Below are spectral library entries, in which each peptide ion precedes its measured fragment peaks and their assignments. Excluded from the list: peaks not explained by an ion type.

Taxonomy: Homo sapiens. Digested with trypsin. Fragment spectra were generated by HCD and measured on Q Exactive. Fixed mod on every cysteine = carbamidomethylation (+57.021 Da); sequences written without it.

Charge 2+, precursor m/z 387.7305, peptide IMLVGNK
moz:530.329 | i:100 | id:y5
moz:217.137 | i:52 | id:a2
moz:661.369 | i:40 | id:y6
moz:417.245 | i:26 | id:y4
moz:245.132 | i:14 | id:b2
moz:400.219 | i:6 | id:y4-NH3
moz:147.113 | i:5 | id:y1
moz:513.301 | i:5 | id:y5-NH3
moz:129.102 | i:4 | id:y1-H2O
moz:358.215 | i:2 | id:b3
moz:130.086 | i:2 | id:y1-NH3
Posterior probability: 98%

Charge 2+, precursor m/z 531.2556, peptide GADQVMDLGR
moz:591.291 | i:100 | id:y5
moz:345.224 | i:75 | id:y3
moz:690.358 | i:71 | id:y6
moz:244.092 | i:62 | id:b3
moz:460.252 | i:33 | id:y4
moz:129.066 | i:22 | id:b2
moz:801.396 | i:18 | id:y7-NH3
moz:933.448 | i:15 | id:y8
moz:818.415 | i:14 | id:y7
moz:175.119 | i:12 | id:y1
moz:232.140 | i:11 | id:y2
moz:372.152 | i:10 | id:b4
moz:443.226 | i:8 | id:y4-NH3
moz:226.081 | i:8 | id:b3-H2O
moz:400.707 | i:7 | id:y7-H2O++
moz:343.160 | i:7 | id:internal DQV
moz:471.220 | i:6 | id:b5
moz:215.113 | i:6 | id:y2-NH3
moz:355.124 | i:5 | id:b4-NH3
moz:158.092 | i:5 | id:y1-NH3
moz:328.197 | i:4 | id:y3-NH3
moz:187.071 | i:4 | id:internal AD
moz:247.074 | i:3 | id:internal MD
moz:228.134 | i:3 | id:internal QV
moz:200.140 | i:2 | id:internal QV-CO
Posterior probability: 99%

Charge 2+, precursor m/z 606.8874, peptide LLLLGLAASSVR
moz:760.430 | i:100 | id:y8
moz:227.175 | i:83 | id:b2
moz:199.180 | i:60 | id:a2
moz:873.514 | i:53 | id:y9
moz:986.596 | i:36 | id:y10
moz:590.325 | i:34 | id:y6
moz:340.260 | i:24 | id:b3
moz:703.406 | i:18 | id:y7
moz:519.287 | i:18 | id:y5
moz:284.196 | i:12 | id:internal LLG
moz:175.119 | i:11 | id:y1
moz:448.252 | i:8 | id:y4
moz:397.282 | i:7 | id:internal LLLG
moz:1099.688 | i:4 | id:y11
moz:355.236 | i:3 | id:internal LGLA
moz:510.359 | i:3 | id:b5
moz:171.112 | i:3 | id:internal LG
moz:143.118 | i:3 | id:internal LG-CO
moz:257.160 | i:2 | id:y2-NH3
moz:274.186 | i:2 | id:y2
moz:242.149 | i:2 | id:internal GLA
moz:361.220 | i:2 | id:y3
moz:482.366 | i:2 | id:a5
moz:431.225 | i:1 | id:y4-NH3
moz:343.199 | i:1 | id:y7-H2O++
Posterior probability: 99%

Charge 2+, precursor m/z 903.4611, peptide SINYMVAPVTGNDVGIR
moz:1027.552 | i:100 | id:y10
moz:1098.590 | i:70 | id:y11
moz:1197.660 | i:42 | id:y12
moz:315.167 | i:29 | id:b3
moz:1328.684 | i:24 | id:y13
moz:175.119 | i:19 | id:y1
moz:136.076 | i:18 | id:Y immonium
moz:444.295 | i:18 | id:y4
moz:478.229 | i:18 | id:b4
moz:409.153 | i:17 | id:internal NYM
moz:201.123 | i:16 | id:b2
moz:278.113 | i:14 | id:internal NY
moz:250.118 | i:13 | id:internal NY-CO
moz:173.128 | i:12 | id:a2
moz:831.434 | i:12 | id:y8
moz:460.220 | i:12 | id:b4-H2O
moz:450.232 | i:7 | id:a4
moz:609.268 | i:6 | id:b5
moz:591.259 | i:6 | id:b5-H2O
moz:1080.585 | i:6 | id:y11-H2O
moz:297.157 | i:5 | id:b3-H2O
moz:730.379 | i:5 | id:y7
Posterior probability: 99%